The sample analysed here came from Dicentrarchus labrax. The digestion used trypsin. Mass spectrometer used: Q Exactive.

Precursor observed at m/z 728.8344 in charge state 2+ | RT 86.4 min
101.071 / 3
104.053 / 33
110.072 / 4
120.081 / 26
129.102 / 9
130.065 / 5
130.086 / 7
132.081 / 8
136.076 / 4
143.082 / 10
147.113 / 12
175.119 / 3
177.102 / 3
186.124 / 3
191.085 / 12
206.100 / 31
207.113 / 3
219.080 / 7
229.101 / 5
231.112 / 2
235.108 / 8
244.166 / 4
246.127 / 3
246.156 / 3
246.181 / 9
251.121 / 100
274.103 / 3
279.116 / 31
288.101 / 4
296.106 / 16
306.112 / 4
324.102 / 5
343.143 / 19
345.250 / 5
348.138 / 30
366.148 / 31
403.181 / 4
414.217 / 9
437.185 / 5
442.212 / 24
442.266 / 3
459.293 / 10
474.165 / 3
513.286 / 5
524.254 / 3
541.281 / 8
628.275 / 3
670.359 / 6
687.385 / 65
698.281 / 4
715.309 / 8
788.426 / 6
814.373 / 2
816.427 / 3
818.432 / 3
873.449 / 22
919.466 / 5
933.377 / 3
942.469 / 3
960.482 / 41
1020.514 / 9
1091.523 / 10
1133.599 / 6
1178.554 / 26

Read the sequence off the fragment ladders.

The precursor at m/z 728.8344, charge 2+, has a neutral mass of 1455.654 Da.

Stepping through the y ions from the C-terminus, beginning from water plus a proton (19.018):
y1 147.113: +128.095 = K
y2 246.181: +99.068 = V
y3 345.250: +99.069 = V
y4 459.293: +114.043 = N
y6 687.385: +228.092 = a gap that could be D + L/I, or E + V, or M + P, or N + N
y7 816.427: +129.042 = E
y8 873.449: +57.022 = G
y9 960.482: +87.033 = S
y10 1091.523: +131.041 = M
y11 1178.554: +87.031 = S
Spacing between the final y ion and MH+: 278.11 = a gap that could be D + Y, or F + M

From a start of one proton (1.007), the b ions read from the N-terminal end:
b2 279.116: +278.109 = a gap that could be D + Y, or F + M
b3 366.148: +87.032 = S

Reading, N- to C-terminus: <278.109>SMSGE<228.092>NVVK (unresolved stretches are given as masses).

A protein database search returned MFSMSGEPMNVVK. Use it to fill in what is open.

278.109: MF, 278.109 by calculation
228.092: PM, 228.093 by calculation
Whole peptide: calculated 1455.656 Da, measured 1455.654.

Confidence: firm, 99%
Ions assigned: immonium M = 104.05 | immonium F = 120.08 | y1-H2O = 129.10 | y1-NH3 = 130.09 | y1 = 147.11 | int SM-CO = 191.09 | int FS-CO = 207.11 | int SM = 219.08 | int PM = 229.10 | int FS = 235.11 | y2 = 246.18 | a2 = 251.12 | int SGE = 274.10 | b2 = 279.12 | int SMS-H2O = 288.10 | int SMS = 306.11 | int PMN = 343.14 | y3 = 345.25 | b3-H2O = 348.14 | b3 = 366.15 | int PMNV = 442.21 | y4-NH3 = 442.27 | y4 = 459.29 | int PMNVV = 541.28 | y6-NH3 = 670.36 | y6 = 687.39 | y7 = 816.43 | y8 = 873.45 | y9-H2O = 942.47 | y9 = 960.48 | y10 = 1091.52 | y11 = 1178.55